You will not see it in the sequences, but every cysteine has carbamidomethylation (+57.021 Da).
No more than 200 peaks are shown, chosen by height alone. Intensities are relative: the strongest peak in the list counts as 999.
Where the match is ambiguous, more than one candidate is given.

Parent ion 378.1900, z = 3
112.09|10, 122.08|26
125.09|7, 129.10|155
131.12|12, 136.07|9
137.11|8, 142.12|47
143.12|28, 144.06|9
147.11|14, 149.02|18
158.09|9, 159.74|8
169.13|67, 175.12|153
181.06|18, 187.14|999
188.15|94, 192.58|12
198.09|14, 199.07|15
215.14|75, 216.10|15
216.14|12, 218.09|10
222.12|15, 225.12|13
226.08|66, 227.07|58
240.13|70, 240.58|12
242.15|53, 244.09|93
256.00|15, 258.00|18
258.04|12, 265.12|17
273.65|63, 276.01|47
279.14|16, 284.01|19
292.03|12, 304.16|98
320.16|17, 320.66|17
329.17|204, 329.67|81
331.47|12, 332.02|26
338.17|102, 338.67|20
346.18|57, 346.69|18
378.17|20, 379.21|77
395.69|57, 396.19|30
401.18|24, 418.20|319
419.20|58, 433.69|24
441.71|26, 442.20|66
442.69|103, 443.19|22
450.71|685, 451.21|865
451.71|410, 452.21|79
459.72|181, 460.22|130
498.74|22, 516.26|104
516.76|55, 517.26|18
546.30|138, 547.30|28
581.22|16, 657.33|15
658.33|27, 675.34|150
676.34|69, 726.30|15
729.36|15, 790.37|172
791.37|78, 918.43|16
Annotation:
ion	m/z
y(1)	175.12
y(2)	304.16
y(3)	418.20
y(4)	546.30
y(4)^2	273.65
y(5)	675.34
y(5)^2	338.17
y(6)	790.37
y(6)^2	395.69
y(7)	918.43
y(7)^2	459.72
y(8)^2	516.26
b(2)	215.14
y(1)-NH3	158.09
y(3)-NH3	401.18
y(5)-H2O	657.33
y(5)-H2O^2	329.17
y(7)-H2O^2	450.71
y(7)-NH3^2	451.21
a(2)	187.14
QD-CO internal	216.10
IQ internal	242.15
QD internal	244.09
imm R-NH3	112.09
a(2) M+1	188.15
b(2) M+1	216.14
y(5)-H2O^2 M+1	329.67
y(5)^2 M+1	338.67
y(6)^2 M+1	396.19
y(7)-NH3^2 M+1	451.71
y(7)-NH3^2 M+2	452.21
y(7)^2 M+1	460.22
y(8)^2 M+1	516.76
y(8)^2 M+2	517.26
y(4) M+1	547.30
y(5) M+1	676.34
y(6) M+1	791.37
Call: TIQDEKNER [almost certain]
Modified residues: none
Chemical formula: C45H77N15O19
Explained intensity: 79%
Bonds covered: 8 of 8
Organism: Homo sapiens
Neutral mass: 1131.548 Da

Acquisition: Taxonomy: Homo sapiens. For these spectra the fragmentation method was HCD.